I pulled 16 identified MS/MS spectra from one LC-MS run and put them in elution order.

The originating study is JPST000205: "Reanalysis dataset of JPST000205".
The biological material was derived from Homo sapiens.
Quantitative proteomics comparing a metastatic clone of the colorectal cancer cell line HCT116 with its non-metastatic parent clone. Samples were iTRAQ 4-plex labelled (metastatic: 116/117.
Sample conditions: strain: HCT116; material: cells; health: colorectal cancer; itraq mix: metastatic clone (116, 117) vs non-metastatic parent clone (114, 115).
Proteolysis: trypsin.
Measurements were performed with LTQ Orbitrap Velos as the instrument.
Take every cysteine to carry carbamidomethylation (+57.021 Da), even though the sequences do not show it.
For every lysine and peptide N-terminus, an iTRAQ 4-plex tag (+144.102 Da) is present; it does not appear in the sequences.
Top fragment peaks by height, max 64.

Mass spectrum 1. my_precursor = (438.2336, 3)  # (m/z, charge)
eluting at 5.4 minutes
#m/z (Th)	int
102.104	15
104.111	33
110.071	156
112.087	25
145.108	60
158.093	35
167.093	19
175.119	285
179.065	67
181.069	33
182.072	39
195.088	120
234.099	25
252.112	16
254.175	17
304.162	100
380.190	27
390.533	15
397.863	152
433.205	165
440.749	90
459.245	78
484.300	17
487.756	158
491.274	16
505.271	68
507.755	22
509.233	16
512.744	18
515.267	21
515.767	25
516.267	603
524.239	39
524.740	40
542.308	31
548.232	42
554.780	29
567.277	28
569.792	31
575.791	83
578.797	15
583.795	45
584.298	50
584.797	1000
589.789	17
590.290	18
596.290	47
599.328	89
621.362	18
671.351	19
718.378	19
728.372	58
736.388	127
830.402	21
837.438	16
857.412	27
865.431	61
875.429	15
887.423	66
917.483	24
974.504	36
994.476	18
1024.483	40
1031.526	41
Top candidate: HGGPKDEER
Estimated confidence: near certain, 99%
Also possible: -
Interpreted peaks: 175.119: y1 +R, 304.162: y2 +E, 433.205: y3 +E, 548.232: y4 +D, 917.483: y6 +PK, 459.245: y6^2, 974.504: y7 +G, 487.756: y7^2, 1031.526: y8 +G, 516.267: y8^2, 440.749: b6^2, 505.271: b7^2 +E, 569.792: b8^2 +E, 158.093: y1-17, 507.755: y8-17^2, 254.175: a1, 484.300: int GGPK, 542.308: int GPKD, 110.071: immonium H, 112.087: immonium R-17, 145.108: cleaved tag

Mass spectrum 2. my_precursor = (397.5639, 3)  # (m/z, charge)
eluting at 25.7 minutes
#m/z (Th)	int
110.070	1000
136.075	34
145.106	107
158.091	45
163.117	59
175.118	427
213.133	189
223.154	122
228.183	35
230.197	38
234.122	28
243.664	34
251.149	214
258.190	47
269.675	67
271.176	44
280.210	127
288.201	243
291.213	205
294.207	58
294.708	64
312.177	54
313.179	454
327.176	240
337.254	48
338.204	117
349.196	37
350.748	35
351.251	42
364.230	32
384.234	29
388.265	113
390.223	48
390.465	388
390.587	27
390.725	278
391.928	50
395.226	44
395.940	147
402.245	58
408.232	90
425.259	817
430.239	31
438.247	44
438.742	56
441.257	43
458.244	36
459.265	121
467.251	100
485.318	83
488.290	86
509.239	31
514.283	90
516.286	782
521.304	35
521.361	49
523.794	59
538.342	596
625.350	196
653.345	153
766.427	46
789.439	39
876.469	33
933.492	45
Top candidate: LGSGGHLHLR
Estimated confidence: near certain, 99%
Also possible: -
Interpreted peaks: 175.118: y1 +R, 288.201: y2 +L, 425.259: y3 +H, 213.133: y3^2, 538.342: y4 +L, 269.675: y4^2, 338.204: y5^2 +H, 789.439: y7 +GG, 395.226: y7^2, 876.469: y8 +S, 438.742: y8^2, 933.492: y9 +G, 467.251: y9^2, 258.190: b1 +L, 402.245: b3 +GS, 459.265: b4 +G, 516.286: b5 +G, 653.345: b6 +H, 327.176: b6^2, 766.427: b7 +L, 158.091: y1-17, 271.176: y2-17, 408.232: y3-17, 458.244: y9-18^2, 384.234: b3-18, 441.257: b4-18, 230.197: a1, 488.290: a5, 625.350: a6, 223.154: int HL-28, 251.149: int HL, 364.230: int LHL, 110.070: immonium H, 145.106: cleaved tag

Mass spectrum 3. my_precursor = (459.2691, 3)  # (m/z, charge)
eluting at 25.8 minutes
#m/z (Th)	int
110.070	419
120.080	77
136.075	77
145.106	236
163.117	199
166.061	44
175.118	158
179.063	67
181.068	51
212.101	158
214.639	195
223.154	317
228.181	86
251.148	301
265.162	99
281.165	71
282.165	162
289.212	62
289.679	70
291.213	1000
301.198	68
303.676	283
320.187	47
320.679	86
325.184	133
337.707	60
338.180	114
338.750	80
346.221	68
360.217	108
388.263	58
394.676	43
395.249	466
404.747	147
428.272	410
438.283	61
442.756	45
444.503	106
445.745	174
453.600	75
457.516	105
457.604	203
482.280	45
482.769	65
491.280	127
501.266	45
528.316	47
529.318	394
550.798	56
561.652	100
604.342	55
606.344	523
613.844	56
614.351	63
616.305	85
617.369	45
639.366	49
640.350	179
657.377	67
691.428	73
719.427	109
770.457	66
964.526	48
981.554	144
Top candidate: HLPNLQTHK
Estimated confidence: near certain, 99%
Also possible: -
Interpreted peaks: 291.213: y1 +K, 428.272: y2 +H, 214.639: y2^2, 529.318: y3 +T, 265.162: y3^2, 657.377: y4 +Q, 770.457: y5 +L, 442.756: y6^2 +N, 981.554: y7 +P, 491.280: y7^2, 282.165: b1 +H, 395.249: b2 +L, 606.344: b4 +PN, 303.676: b4^2, 719.427: b5 +L, 360.217: b5^2, 639.366: y4-18, 640.350: y4-17, 320.187: y4-18^2, 320.679: y4-17^2, 964.526: y7-17, 482.280: y7-18^2, 482.769: y7-17^2, 691.428: a5, 453.600: p-17^3, 212.101: int PN, 325.184: int LPN, 110.070: immonium H, 145.106: cleaved tag

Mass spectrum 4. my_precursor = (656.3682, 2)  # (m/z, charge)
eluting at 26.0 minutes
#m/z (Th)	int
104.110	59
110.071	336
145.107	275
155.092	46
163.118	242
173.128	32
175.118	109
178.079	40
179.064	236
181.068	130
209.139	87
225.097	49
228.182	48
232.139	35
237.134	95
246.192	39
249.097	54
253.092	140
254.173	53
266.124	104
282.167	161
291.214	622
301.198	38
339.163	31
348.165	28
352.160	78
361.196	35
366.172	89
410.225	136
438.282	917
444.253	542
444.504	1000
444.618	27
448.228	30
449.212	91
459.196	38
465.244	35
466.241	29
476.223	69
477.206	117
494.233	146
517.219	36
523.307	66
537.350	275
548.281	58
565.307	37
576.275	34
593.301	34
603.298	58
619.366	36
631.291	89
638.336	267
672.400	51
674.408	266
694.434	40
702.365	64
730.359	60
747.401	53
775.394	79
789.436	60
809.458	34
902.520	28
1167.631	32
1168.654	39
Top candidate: HQLDHVFK
Estimated confidence: near certain, 99%
Also possible: -
Interpreted peaks: 291.214: y1 +K, 438.282: y2 +F, 537.350: y3 +V, 674.408: y4 +H, 789.436: y5 +D, 902.520: y6 +L, 282.167: b1 +H, 410.225: b2 +Q, 523.307: b3 +L, 638.336: b4 +D, 775.394: b5 +H, 254.173: a1, 747.401: a5, 352.160: int DHV, 366.172: int LDH, 465.244: int LDHV, 494.233: int QLDH, 110.071: immonium H, 145.107: cleaved tag

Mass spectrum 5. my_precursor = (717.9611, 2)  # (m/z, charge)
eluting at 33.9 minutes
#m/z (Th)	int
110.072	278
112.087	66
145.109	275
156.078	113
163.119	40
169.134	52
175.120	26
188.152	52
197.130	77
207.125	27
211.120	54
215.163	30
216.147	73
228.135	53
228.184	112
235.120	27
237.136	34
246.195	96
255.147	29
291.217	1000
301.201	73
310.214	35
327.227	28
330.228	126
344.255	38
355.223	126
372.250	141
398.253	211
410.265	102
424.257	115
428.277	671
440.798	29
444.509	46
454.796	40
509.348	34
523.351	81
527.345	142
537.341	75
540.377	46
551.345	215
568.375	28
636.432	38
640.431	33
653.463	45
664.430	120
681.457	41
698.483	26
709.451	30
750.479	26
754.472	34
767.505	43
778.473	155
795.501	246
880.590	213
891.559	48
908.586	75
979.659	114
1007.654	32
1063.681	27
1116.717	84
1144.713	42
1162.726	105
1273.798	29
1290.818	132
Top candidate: ARPVINIVHK
Estimated confidence: near certain, 99%
Also possible: -
Interpreted peaks: 291.217: y1 +K, 428.277: y2 +H, 527.345: y3 +V, 640.431: y4 +I, 754.472: y5 +N, 1063.681: y8 +PVI, 216.147: b1 +A, 372.250: b2 +R, 568.375: b4 +PV, 681.457: b5 +I, 795.501: b6 +N, 398.253: b6^2, 908.586: b7 +I, 454.796: b7^2, 1007.654: b8 +V, 1144.713: b9 +H, 410.265: y2-18, 355.223: b2-17, 551.345: b4-17, 664.430: b5-17, 778.473: b6-17, 891.559: b7-17, 188.152: a1, 344.255: a2, 540.377: a4, 653.463: a5, 767.505: a6, 880.590: a7, 979.659: a8, 1116.717: a9, 709.451: p-17^2, 169.134: int PV-28, 197.130: int PV, 228.135: int IN, 237.136: int VH, 310.214: int PVI, 424.257: int PVIN, 537.341: int PVINI, 110.072: immonium H, 112.087: immonium R-17, 145.109: cleaved tag

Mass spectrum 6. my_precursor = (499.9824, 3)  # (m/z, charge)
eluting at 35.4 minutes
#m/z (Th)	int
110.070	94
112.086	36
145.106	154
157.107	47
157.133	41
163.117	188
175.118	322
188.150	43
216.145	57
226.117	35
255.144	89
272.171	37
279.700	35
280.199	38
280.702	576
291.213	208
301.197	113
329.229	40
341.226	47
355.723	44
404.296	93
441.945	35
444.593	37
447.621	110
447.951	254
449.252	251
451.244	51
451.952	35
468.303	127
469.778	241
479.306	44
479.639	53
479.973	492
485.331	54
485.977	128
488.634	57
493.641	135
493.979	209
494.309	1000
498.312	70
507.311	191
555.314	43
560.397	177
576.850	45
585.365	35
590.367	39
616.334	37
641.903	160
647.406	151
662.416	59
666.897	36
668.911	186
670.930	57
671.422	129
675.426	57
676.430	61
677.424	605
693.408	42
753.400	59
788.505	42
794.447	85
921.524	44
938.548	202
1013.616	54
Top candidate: AIRPQIDLKR
Estimated confidence: near certain, 99%
Also possible: -
Interpreted peaks: 175.118: y1 +R, 560.397: y3 +LK, 280.702: y3^2, 675.426: y4 +D, 788.505: y5 +I, 1013.616: y7 +PQ, 507.311: y7^2, 585.365: y8^2 +R, 641.903: y9^2 +I, 216.145: b1 +A, 329.229: b2 +I, 485.331: b3 +R, 355.723: b5^2 +PQ, 938.548: b7 +ID, 469.778: b7^2, 662.416: b9^2 +LK, 157.107: y1-18, 576.850: y8-17^2, 468.303: b3-17, 693.408: b5-17, 921.524: b7-17, 188.150: a1, 493.979: p-18^3, 494.309: p-17^3, 226.117: int PQ, 112.086: immonium R-17, 145.106: cleaved tag

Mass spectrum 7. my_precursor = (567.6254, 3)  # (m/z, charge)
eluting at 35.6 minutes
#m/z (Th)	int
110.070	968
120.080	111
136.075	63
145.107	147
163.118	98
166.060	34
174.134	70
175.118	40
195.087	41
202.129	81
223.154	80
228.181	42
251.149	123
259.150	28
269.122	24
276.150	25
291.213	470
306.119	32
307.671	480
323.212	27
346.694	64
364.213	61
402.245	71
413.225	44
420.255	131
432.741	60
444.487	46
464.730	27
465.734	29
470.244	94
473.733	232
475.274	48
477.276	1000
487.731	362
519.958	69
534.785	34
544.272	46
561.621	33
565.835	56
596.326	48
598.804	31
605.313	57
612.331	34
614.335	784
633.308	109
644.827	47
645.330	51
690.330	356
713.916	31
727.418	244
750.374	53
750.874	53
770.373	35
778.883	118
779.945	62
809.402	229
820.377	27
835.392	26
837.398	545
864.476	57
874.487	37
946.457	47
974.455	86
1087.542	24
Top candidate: GPNGYGFHLHGEK
Estimated confidence: near certain, 99%
Also possible: -
Interpreted peaks: 291.213: y1 +K, 420.255: y2 +E, 477.276: y3 +G, 614.335: y4 +H, 307.671: y4^2, 727.418: y5 +L, 364.213: y5^2, 864.476: y6 +H, 432.741: y6^2, 534.785: y8^2 +GF, 644.827: y10^2 +GY, 750.374: y12^2 +PN, 202.129: b1 +G, 413.225: b3 +PN, 470.244: b4 +G, 633.308: b5 +Y, 690.330: b6 +G, 837.398: b7 +F, 974.455: b8 +H, 487.731: b8^2, 1087.542: b9 +L, 544.272: b9^2, 402.245: y2-18, 596.326: y4-18, 820.377: b7-17, 174.134: a1, 605.313: a5, 809.402: a7, 946.457: a8, 561.621: p-18^3, 195.087: int HG, 223.154: int HL-28, 251.149: int HL, 269.122: int PNG, 110.070: immonium H, 120.080: immonium F, 136.075: immonium Y, 145.107: cleaved tag, 645.330: y10^2+i, 750.874: y12^2+i

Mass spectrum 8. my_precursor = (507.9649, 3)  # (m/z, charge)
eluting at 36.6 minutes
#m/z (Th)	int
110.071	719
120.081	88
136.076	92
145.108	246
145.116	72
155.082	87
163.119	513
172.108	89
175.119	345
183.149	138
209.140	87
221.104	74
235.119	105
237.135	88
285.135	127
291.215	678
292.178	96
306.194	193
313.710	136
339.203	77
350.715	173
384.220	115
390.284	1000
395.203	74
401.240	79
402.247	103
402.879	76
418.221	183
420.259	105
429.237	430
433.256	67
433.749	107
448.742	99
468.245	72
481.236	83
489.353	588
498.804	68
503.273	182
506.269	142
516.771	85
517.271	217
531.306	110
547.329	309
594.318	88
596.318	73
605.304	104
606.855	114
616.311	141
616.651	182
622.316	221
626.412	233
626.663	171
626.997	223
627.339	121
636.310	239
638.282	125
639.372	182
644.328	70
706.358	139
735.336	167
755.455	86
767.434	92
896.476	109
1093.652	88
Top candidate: FHPLQEHVVK
Estimated confidence: near certain, 99%
Also possible: -
Interpreted peaks: 291.215: y1 +K, 390.284: y2 +V, 489.353: y3 +V, 626.412: y4 +H, 313.710: y4^2, 755.455: y5 +E, 498.804: y7^2 +LQ, 1093.652: y8 +P, 547.329: y8^2, 292.178: b1 +F, 429.237: b2 +H, 639.372: b4 +PL, 767.434: b5 +Q, 384.220: b5^2, 896.476: b6 +E, 448.742: b6^2, 517.271: b7^2 +H, 433.256: y6-18^2, 433.749: y6-17^2, 606.855: y9-18^2, 401.240: a2, 209.140: int HV-28, 235.119: int HP, 237.135: int HV, 339.203: int PLQ, 468.245: int PLQE, 605.304: int PLQEH, 110.071: immonium H, 120.081: immonium F, 145.108: cleaved tag

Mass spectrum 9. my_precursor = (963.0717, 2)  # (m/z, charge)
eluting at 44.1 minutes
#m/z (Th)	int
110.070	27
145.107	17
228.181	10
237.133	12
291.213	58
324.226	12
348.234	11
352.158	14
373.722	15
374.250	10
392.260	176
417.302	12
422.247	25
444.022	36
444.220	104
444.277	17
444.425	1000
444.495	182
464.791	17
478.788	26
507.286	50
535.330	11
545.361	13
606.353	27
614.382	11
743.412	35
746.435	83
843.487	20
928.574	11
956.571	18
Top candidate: KQSNPLLIHVDTK
Estimated confidence: near certain, 99%
Also possible: -
Interpreted peaks: 291.213: y1 +K, 392.260: y2 +T, 507.286: y3 +D, 606.353: y4 +V, 743.412: y5 +H, 417.302: b1 +K, 545.361: b2 +Q, 746.435: b4 +SN, 843.487: b5 +P, 956.571: b6 +L, 478.788: b6^2, 535.330: b7^2 +L, 374.250: y2-18, 614.382: b3-18, 928.574: a6, 324.226: int PLL, 352.158: int HVD, 110.070: immonium H, 145.107: cleaved tag

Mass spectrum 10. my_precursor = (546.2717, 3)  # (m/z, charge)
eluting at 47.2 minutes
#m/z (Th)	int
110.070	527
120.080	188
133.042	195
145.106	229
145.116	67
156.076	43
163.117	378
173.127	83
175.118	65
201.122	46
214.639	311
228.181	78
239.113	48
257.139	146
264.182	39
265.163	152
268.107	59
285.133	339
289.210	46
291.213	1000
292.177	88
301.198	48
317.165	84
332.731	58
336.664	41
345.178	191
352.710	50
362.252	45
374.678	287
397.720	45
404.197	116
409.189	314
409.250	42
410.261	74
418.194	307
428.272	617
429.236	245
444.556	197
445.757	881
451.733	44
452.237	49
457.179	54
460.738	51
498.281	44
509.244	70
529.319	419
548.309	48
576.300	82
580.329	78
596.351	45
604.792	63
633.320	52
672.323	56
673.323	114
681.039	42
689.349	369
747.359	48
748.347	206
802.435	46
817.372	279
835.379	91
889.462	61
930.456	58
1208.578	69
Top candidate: FHFGDSLCTHK
Estimated confidence: near certain, 99%
Also possible: -
Interpreted peaks: 291.213: y1 +K, 428.272: y2 +H, 214.639: y2^2, 529.319: y3 +T, 265.163: y3^2, 689.349: y4 +C, 345.178: y4^2, 802.435: y5 +L, 889.462: y6 +S, 1208.578: y9 +FGD, 604.792: y9^2, 673.323: y10^2 +H, 292.177: b1 +F, 429.236: b2 +H, 576.300: b3 +F, 633.320: b4 +G, 317.165: b4^2, 748.347: b5 +D, 374.678: b5^2, 835.379: b6 +S, 418.194: b6^2, 410.261: y2-18, 672.323: y4-17, 336.664: y4-17^2, 817.372: b6-18, 409.189: b6-18^2, 930.456: b7-18, 264.182: a1, 548.309: a3, 173.127: int SL-28, 201.122: int SL, 239.113: int TH, 257.139: int HF-28, 285.133: int HF, 457.179: int HFGD, 110.070: immonium H, 120.080: immonium F, 133.042: immonium C(cam), 145.106: cleaved tag

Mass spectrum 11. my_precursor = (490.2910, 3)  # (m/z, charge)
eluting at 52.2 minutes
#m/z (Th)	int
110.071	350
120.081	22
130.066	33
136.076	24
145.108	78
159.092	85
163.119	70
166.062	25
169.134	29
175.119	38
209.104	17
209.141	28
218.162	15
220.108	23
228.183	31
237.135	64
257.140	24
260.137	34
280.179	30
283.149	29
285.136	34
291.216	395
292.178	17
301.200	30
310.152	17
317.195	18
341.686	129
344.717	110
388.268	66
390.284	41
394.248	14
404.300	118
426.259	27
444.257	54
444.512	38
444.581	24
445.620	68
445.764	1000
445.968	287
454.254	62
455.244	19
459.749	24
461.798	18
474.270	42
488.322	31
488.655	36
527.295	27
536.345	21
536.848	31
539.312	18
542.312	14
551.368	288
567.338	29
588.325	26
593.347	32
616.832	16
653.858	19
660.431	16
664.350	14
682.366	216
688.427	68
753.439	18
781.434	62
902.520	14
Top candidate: TAHIDVHFLK
Estimated confidence: near certain, 99%
Also possible: -
Interpreted peaks: 291.216: y1 +K, 404.300: y2 +L, 551.368: y3 +F, 688.427: y4 +H, 344.717: y4^2, 394.248: y5^2 +V, 902.520: y6 +D, 317.195: b2 +TA, 454.254: b3 +H, 567.338: b4 +I, 682.366: b5 +D, 341.686: b5^2, 781.434: b6 +V, 459.749: b7^2 +H, 664.350: b5-18, 218.162: a1, 426.259: a3, 753.439: a6, 209.104: int AH, 209.141: int VH-28, 237.135: int VH, 257.140: int HF-28, 285.136: int HF, 110.071: immonium H, 120.081: immonium F, 145.108: cleaved tag

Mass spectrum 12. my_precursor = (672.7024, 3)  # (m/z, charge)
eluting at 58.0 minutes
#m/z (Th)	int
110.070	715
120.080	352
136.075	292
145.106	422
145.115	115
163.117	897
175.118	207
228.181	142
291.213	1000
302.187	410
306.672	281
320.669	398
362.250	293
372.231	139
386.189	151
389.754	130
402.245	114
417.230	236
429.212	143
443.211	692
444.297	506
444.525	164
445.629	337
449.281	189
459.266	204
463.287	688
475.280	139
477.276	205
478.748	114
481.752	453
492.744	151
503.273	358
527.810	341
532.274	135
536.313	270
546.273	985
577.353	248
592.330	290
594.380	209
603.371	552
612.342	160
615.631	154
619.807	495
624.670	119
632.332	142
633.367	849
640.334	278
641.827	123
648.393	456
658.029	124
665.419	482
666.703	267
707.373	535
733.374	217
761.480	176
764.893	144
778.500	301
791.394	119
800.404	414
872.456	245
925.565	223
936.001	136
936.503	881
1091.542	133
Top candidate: KADTEEEFLAFRK
Estimated confidence: near certain, 99%
Also possible: -
Interpreted peaks: 291.213: y1 +K, 594.380: y3 +FR, 665.419: y4 +A, 778.500: y5 +L, 389.754: y5^2, 925.565: y6 +F, 463.287: y6^2, 527.810: y7^2 +E, 592.330: y8^2 +E, 707.373: y10^2 +TE, 764.893: y11^2 +D, 800.404: y12^2 +A, 603.371: b3 +KAD, 302.187: b3^2, 417.230: b5^2 +TE, 481.752: b6^2 +E, 1091.542: b7 +E, 546.273: b7^2, 619.807: b8^2 +F, 577.353: y3-17, 648.393: y4-17, 761.480: y5-17, 791.394: y12-18^2, 666.703: p-18^3, 120.080: immonium F, 145.106: cleaved tag

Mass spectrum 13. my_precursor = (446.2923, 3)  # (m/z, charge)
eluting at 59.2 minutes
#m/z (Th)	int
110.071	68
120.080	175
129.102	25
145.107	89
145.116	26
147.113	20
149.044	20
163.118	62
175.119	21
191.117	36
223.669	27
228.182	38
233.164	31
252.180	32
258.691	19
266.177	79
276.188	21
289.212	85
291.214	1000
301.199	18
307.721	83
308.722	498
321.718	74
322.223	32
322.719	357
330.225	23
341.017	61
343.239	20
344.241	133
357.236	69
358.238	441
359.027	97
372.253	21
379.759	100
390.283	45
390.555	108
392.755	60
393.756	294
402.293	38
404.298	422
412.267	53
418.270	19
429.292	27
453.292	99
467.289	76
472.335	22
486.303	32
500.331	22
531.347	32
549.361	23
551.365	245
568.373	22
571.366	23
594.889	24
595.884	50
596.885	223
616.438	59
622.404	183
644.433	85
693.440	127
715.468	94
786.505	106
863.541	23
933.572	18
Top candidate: GKGLAAFLK
Estimated confidence: near certain, 99%
Also possible: -
Interpreted peaks: 291.214: y1 +K, 404.298: y2 +L, 551.365: y3 +F, 276.188: y3^2, 622.404: y4 +A, 693.440: y5 +A, 863.541: y7 +GL, 568.373: y8^2 +K, 531.347: b3 +GKG, 266.177: b3^2, 644.433: b4 +L, 322.719: b4^2, 715.468: b5 +A, 358.238: b5^2, 786.505: b6 +A, 393.756: b6^2, 933.572: b7 +F, 467.289: b7^2, 616.438: a4, 330.225: int KG, 120.080: immonium F, 145.107: cleaved tag

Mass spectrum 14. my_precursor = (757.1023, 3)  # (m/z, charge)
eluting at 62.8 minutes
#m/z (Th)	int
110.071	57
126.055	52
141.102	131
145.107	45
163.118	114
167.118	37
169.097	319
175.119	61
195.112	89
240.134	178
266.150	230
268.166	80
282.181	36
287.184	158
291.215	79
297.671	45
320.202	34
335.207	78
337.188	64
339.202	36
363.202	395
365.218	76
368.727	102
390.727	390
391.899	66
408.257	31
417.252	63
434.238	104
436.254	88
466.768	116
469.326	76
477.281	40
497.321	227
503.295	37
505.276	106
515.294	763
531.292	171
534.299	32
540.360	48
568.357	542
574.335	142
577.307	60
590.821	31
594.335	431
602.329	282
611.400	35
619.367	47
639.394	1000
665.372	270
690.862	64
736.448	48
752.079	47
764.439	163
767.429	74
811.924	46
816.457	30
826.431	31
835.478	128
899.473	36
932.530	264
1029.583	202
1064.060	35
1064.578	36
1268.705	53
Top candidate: AAPLAAPPPAPAAPPAVAPPAGPR
Estimated confidence: near certain, 99%
Also possible: -
Interpreted peaks: 175.119: y1 +R, 594.335: y6, 297.671: y6^2, 665.372: y7 +A, 764.439: y8 +V, 835.478: y9 +A, 932.530: y10 +P, 466.768: y10^2, 1029.583: y11 +P, 515.294: y11^2, 1268.705: y14 +PAA, 767.429: y17^2 +PPA, 287.184: b2 +AA, 497.321: b4 +PL, 568.357: b5 +A, 639.394: b6 +A, 736.448: b7 +P, 577.307: y6-17, 469.326: a4, 540.360: a5, 611.400: a6, 141.102: int AP-28, 167.118: int PP-28, 169.097: int AP, 195.112: int PP, 240.134: int AAP, 266.150: int APP, 268.166: int PAV, 282.181: int APL, 337.188: int AAPP, 339.202: int PAVA, 363.202: int APPP, 365.218: int PPAV, 434.238: int PPAPA, 436.254: int PPAVA, 505.276: int PPAPAA, 531.292: int PPPAPA, 145.107: cleaved tag

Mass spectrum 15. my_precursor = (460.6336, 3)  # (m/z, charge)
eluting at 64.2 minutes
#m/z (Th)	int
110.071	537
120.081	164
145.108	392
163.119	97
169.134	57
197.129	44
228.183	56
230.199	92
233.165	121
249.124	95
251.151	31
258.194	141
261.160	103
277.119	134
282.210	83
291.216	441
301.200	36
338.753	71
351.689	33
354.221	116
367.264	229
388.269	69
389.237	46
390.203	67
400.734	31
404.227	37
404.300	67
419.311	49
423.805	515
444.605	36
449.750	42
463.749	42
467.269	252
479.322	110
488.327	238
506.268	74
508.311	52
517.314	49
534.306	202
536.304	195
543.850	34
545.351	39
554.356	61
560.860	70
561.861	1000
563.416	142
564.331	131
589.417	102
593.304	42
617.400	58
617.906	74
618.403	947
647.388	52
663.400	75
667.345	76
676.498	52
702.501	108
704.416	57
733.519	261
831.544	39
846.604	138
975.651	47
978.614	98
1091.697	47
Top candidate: IFELGLKK
Estimated confidence: near certain, 99%
Also possible: -
Interpreted peaks: 291.216: y1 +K, 563.416: y2 +K, 282.210: y2^2, 676.498: y3 +L, 338.753: y3^2, 733.519: y4 +G, 367.264: y4^2, 846.604: y5 +L, 423.805: y5^2, 975.651: y6 +E, 488.327: y6^2, 561.861: y7^2 +F, 258.194: b1 +I, 534.306: b3 +FE, 647.388: b4 +L, 704.416: b5 +G, 545.351: b7^2 +LK, 479.322: y6-18^2, 230.199: a1, 249.124: int FE-28, 277.119: int FE, 390.203: int FEL, 120.081: immonium F, 145.108: cleaved tag

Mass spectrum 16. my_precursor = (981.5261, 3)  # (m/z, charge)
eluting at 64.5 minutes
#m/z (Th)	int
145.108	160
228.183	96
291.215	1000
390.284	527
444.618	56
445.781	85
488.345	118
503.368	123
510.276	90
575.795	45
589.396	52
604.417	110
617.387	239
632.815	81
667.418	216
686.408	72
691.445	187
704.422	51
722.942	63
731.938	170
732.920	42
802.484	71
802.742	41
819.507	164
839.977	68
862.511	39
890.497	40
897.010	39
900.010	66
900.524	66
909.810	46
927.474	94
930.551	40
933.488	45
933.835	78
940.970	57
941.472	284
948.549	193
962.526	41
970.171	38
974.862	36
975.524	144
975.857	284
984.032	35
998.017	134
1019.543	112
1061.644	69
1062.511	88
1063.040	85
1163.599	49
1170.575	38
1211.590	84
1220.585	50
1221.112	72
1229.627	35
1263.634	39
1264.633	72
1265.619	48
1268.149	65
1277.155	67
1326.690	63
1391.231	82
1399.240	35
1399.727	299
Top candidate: AKESWEMNSEEKLEQSTIVK
Estimated confidence: near certain, 99%
Also possible: -
Interpreted peaks: 291.215: y1 +K, 390.284: y2 +V, 503.368: y3 +I, 604.417: y4 +T, 691.445: y5 +S, 819.507: y6 +Q, 948.549: y7 +E, 1061.644: y8 +L, 667.418: y9^2 +K, 731.938: y10^2 +E, 839.977: y12^2 +SE, 897.010: y13^2 +N, 962.526: y14^2 +M, 1163.599: y17^2 +SWE, 909.810: y19^3 +KE, 488.345: b2 +AK, 617.387: b3 +E, 704.422: b4 +S, 890.497: b5 +W, 1019.543: b6 +E, 510.276: b6^2, 575.795: b7^2 +M, 1264.633: b8 +N, 632.815: b8^2, 941.472: b12^2, 998.017: b13^2 +L, 1277.155: b18^2, 1326.690: b19^2 +V, 802.484: y6-17, 930.551: y7-18, 722.942: y10-18^2, 686.408: b4-18, 1211.590: b17-18^2, 1268.149: b18-18^2, 589.396: a3, 862.511: a5, 975.524: p-18^3, 975.857: p-17^3, 145.108: cleaved tag, 1265.619: b8+i